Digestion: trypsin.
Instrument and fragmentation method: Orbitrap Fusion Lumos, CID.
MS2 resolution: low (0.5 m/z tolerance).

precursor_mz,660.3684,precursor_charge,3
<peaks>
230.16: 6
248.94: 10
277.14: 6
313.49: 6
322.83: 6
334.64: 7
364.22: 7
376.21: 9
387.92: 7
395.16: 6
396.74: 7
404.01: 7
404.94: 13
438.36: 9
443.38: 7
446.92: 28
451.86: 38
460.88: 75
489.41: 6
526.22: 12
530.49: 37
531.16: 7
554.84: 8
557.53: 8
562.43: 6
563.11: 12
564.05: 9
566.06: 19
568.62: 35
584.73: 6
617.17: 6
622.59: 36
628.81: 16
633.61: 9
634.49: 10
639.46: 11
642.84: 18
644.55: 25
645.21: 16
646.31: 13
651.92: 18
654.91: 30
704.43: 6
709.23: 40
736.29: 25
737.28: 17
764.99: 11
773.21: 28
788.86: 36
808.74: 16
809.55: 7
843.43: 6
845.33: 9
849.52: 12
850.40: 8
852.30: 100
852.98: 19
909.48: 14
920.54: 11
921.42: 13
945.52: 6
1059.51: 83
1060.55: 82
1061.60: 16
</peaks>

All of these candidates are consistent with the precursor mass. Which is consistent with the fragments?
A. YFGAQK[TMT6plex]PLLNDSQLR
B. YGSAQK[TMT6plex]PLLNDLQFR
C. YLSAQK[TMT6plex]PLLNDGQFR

Option C, YLSAQK[TMT6plex]PLLNDGQFR. How many b and y ions match? 1 for A, 5 for B and 17 for C.

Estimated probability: 0.99
Peak labels: 852.30: y13++; 1059.51: y9; 460.88: b6++; 709.23: y10++; 530.49: y9++; 622.59: b9++; 568.62: y13+++; 773.21: y11++; 736.29: y6; 566.06: b8++; 808.74: y12++; 849.52: y7; 563.11: b5; 920.54: b6; 850.40: y7 M+1; 364.22: b3; 277.14: b2; 945.52: y8-NH3